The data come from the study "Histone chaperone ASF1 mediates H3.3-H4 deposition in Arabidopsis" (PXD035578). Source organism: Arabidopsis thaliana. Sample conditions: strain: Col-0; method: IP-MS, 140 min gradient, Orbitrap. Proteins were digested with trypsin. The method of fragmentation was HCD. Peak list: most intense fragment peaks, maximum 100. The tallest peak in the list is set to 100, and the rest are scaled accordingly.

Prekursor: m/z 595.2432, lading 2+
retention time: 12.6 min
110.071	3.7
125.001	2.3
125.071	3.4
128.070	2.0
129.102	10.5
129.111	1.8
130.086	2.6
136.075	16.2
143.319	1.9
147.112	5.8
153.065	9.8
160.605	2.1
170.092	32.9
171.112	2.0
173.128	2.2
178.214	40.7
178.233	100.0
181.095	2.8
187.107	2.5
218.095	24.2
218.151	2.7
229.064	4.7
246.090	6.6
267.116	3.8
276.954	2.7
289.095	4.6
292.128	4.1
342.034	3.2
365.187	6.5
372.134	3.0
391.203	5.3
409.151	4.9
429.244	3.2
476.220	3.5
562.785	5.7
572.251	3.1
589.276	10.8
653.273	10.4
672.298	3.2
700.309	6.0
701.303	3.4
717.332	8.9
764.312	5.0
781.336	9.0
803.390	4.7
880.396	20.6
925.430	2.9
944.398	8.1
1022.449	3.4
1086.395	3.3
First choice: NMYQC[Carbamidomethyl]QM[Oxidation]AK
Confidence: 0.99
Other contenders: -
Modifications: carbamidomethylation on C5 and oxidation on M7 | Elemental formula: C47H76N14O16S3 | Precursor mass error: -0.6 ppm | Explained intensity: 38% | Backbone bonds with an ion: 6 of 8 | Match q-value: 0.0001 | Observed mass: 1188.472 Da | Order not fixed by the main ion series: N1-M2, C5-Q6
Annotated peaks: y1-18 at 129.102 | y1-17 at 130.086 | imm Y at 136.075 | y1 at 147.112 | a2 at 218.095 | y2 at 218.151 | b2-17 at 229.064 | b2 at 246.090 | y3 at 365.187 | b3 at 409.151 | y4-64 at 429.244 | y4-17 at 476.220 | y5-64 at 589.276 | y5 at 653.273 | y6-64 at 717.332 | y6-17 at 764.312 | y6 at 781.336 | y7-64 at 880.396 | y7 at 944.398